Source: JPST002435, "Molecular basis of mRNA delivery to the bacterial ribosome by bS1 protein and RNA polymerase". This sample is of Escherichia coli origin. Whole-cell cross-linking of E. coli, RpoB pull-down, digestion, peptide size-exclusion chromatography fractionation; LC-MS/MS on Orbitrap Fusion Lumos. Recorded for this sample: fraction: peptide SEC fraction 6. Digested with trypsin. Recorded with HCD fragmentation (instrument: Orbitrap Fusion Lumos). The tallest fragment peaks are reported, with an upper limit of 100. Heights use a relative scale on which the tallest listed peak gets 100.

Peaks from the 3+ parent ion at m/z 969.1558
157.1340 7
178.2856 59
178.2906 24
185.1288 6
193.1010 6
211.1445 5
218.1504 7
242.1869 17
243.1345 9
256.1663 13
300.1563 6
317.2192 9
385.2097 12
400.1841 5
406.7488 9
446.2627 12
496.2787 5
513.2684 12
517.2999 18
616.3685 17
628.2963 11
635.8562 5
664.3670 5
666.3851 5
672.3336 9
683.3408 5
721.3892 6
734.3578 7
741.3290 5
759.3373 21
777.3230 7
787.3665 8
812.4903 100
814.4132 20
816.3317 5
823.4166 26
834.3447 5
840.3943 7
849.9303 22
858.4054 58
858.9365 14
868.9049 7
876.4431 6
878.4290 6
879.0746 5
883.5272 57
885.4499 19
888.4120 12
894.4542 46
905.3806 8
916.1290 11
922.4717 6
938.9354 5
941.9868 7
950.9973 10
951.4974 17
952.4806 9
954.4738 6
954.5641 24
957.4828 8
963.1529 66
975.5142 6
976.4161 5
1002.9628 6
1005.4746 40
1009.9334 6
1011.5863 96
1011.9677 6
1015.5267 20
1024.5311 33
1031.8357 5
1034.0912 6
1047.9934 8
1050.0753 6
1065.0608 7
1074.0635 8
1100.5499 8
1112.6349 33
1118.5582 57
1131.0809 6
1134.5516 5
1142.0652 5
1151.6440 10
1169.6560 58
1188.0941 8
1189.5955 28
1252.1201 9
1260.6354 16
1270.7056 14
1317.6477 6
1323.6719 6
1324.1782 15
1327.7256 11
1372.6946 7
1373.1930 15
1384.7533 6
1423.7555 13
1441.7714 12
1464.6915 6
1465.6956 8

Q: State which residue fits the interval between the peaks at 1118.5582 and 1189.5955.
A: gap=71.0373; residue=alanine (A); residue mass=71.0371

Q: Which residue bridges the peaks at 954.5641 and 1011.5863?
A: The difference is 57.0222, which corresponds to glycine (G), residue mass 57.0215.

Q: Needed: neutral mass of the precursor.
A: Mass (neutral) 2904.446 Da, computed as (m/z − 1.00728) × 3.

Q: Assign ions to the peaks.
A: 218.1504 (y2), 317.2192 (y3), 446.2627 (y4), 517.2999 (y5), 616.3685 (y6), 812.4903 (y8), 406.7488 (y8^2+), 883.5272 (y9), 954.5641 (y10), 1011.5863 (y11), 1112.6349 (y12), 1169.6560 (y13), 1270.7056 (y14), 635.8562 (y14^2+), 1327.7256 (y15), 664.3670 (y15^2+), 1384.7533 (y16), 1441.7714 (y17), 721.3892 (y17^2+), 823.4166 (y19^2+), 858.9365 (y20^2+), 894.4542 (y21^2+), 950.9973 (y22^2+), 1024.5311 (y23^2+), 1074.0635 (y24^2+), 256.1663 (b3), 385.2097 (b4), 513.2684 (b6), 628.2963 (b7), 759.3373 (b8), 858.4054 (b9), 1005.4746 (b10), 1118.5582 (b11), 1189.5955 (b12), 1260.6354 (b13), 1317.6477 (b14), 1464.6915 (b15), 1151.6440 (y13-H2O), 1423.7555 (y17-H2O), 814.4132 (y19-H2O^2+), 849.9303 (y20-H2O^2+), 885.4499 (y21-H2O^2+), 941.9868 (y22-H2O^2+), 1015.5267 (y23-H2O^2+), 1065.0608 (y24-H2O^2+), 1131.0809 (y25-NH3^2+), 1188.0941 (y26-H2O^2+), 1252.1201 (y28-H2O^2+), 1373.1930 (y30-H2O^2+), 741.3290 (b8-H2O), 840.3943 (b9-H2O), 1100.5499 (b11-H2O), 963.1529 (p-H2O^3+), 157.1340 (int. AL-CO), 185.1288 (int. AL), 243.1345 (int. LE), 300.1563 (int. LEG), 496.2787 (int. PVVAE), 951.4974 (y22^2+ 13C), 1465.6956 (b15 13C)

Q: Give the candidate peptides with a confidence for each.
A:
#1 AALEGADMVFIAAGM[Oxidation]GGGTGTGAAPVVAEVAK - very high, 99%